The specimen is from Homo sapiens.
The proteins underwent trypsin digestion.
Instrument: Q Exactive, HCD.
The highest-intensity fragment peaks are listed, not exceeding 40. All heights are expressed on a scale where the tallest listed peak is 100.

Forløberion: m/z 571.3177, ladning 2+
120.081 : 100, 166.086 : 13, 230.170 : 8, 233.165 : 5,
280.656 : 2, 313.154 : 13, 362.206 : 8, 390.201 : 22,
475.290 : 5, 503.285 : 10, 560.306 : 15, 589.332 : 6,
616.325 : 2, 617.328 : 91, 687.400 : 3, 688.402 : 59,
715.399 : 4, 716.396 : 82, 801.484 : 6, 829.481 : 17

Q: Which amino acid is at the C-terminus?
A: Phenylalanine (F)

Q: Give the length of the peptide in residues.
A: Length: 8 residues.

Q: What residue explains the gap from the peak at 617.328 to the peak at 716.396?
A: The difference is 99.068, which corresponds to valine (V), residue mass 99.068.

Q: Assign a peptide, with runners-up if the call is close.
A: (+229.16)-C(+57.02)IGGVIFF
Estimated confidence: very strong, 99%
Competing matches: nothing close

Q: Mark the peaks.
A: imm. F at 120.081; y1 at 166.086; tag ion at 230.170; y2 at 313.154; a1 at 362.206; b1 at 390.201; a2 at 475.290; b2 at 503.285; b3 at 560.306; a4 at 589.332; b4 at 617.328; a5 at 688.402; b5 at 716.396; a6 at 801.484; b6 at 829.481